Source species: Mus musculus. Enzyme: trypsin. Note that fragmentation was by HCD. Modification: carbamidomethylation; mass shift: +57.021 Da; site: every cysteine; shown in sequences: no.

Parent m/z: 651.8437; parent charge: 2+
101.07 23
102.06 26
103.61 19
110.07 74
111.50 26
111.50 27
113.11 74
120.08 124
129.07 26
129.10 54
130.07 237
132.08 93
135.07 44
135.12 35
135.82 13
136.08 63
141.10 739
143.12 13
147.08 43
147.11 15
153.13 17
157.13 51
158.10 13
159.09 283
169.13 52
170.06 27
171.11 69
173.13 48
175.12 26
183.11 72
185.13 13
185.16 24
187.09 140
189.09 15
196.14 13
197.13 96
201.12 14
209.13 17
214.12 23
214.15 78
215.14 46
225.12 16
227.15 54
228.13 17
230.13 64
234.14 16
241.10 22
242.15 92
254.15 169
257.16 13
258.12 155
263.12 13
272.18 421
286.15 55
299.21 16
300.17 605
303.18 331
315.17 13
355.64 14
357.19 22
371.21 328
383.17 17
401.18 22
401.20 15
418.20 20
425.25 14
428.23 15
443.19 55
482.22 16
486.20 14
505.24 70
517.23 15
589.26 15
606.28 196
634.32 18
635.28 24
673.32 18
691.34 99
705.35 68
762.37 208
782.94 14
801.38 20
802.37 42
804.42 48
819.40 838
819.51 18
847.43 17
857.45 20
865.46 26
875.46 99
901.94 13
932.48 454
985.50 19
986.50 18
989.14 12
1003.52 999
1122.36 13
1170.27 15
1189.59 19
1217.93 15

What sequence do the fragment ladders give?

Precursor record: m/z 651.8437 | charge 2+ | neutral mass 1301.673 Da.

We read the y series from the C-terminus, starting from water plus a proton (19.018):
y1 147.08: +128.06 = Q
y2 303.18: +156.10 = R
y3 418.20: +115.02 = D
y4 505.24: +87.04 = S
y5 606.28: +101.04 = T
y6 705.35: +99.07 = V
y7 762.37: +57.02 = G
y8 819.40: +57.03 = G
y9 932.48: +113.08 = L/I
y10 1003.52: +71.04 = A
y11 1189.59: +186.07 = W
Subtracting the last y ion from MH+: 113.09 = L/I

We read the b series from the N-terminus, starting from a proton (1.007):
b2 300.17: +299.16 = maybe L/I + W; order not shown
b3 371.21: +71.04 = A

The assignment is IWALGGVTSDRQ, and calculation gives its mass as 1301.673 Da. The ladders do not distinguish L from I.

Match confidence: very high, 99%
Labelled peaks:
| m/z | ion |
|---|---|
| 101.07 | Q immonium |
| 129.07 | y1-H2O |
| 143.12 | LG-CO internal |
| 147.08 | y1 |
| 157.13 | AL-CO internal |
| 159.09 | W immonium |
| 171.11 | LG internal |
| 173.13 | VT-CO internal |
| 183.11 | VT-H2O internal |
| 185.13 | AL internal |
| 189.09 | TS internal |
| 201.12 | VT internal |
| 214.12 | GGV internal |
| 228.13 | LGG internal |
| 230.13 | WA-CO internal |
| 242.15 | ALG internal |
| 258.12 | WA internal |
| 272.18 | a2 |
| 286.15 | y2-NH3 |
| 300.17 | b2 |
| 303.18 | y2 |
| 315.17 | GGVT internal |
| 371.21 | b3 |
| 401.18 | y3-NH3 |
| 418.20 | y3 |
| 428.23 | WALG internal |
| 505.24 | y4 |
| 589.26 | y5-NH3 |
| 606.28 | y5 |
| 705.35 | y6 |
| 762.37 | y7 |
| 801.38 | y8-H2O |
| 802.37 | y8-NH3 |
| 819.40 | y8 |
| 932.48 | y9 |
| 985.50 | y10-H2O |
| 986.50 | y10-NH3 |
| 1003.52 | y10 |
| 1189.59 | y11 |